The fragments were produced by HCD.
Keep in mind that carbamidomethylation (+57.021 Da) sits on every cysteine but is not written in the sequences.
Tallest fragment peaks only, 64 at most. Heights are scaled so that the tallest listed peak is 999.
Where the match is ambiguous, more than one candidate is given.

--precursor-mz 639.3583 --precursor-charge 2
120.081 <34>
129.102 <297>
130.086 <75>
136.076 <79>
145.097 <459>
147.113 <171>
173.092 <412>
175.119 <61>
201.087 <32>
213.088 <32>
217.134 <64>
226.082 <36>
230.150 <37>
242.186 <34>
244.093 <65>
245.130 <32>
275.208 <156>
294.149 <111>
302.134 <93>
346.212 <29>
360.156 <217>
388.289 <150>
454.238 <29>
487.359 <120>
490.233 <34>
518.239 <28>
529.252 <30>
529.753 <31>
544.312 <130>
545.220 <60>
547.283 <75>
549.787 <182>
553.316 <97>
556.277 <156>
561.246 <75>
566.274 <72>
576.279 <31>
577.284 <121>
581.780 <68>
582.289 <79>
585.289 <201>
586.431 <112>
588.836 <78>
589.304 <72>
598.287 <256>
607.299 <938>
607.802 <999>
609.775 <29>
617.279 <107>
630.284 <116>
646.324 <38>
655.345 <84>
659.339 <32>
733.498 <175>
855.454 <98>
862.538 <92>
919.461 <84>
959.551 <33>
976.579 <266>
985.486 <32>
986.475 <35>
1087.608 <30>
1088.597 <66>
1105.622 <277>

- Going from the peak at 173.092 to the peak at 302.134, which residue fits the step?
  The step is 129.042; glutamate (E) has residue mass 129.043 and matches it.

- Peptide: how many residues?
  The peptide is 11 residues long.

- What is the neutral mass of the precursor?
  1276.702 Da. Working: subtract the proton mass 1.00728 from the m/z, then multiply by 2.

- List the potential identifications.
  * TAENEFVVLKK (0.99)

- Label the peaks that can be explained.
  147.113 = y1+ | 275.208 = y2+ | 388.289 = y3+ | 487.359 = y4+ | 586.431 = y5+ | 733.498 = y6+ | 862.538 = y7+ | 976.579 = y8+ | 1105.622 = y9+ | 553.316 = y9++ | 588.836 = y10++ | 173.092 = b2+ | 302.134 = b3+ | 545.220 = b5+ | 129.102 = y1-H2O+ | 130.086 = y1-NH3+ | 959.551 = y8-NH3+ | 1087.608 = y9-H2O+ | 1088.597 = y9-NH3+ | 544.312 = y9-H2O++ | 986.475 = b9-NH3+ | 145.097 = a2+ | 346.212 = internal FVV | 490.233 = internal NEFV | 120.081 = F immonium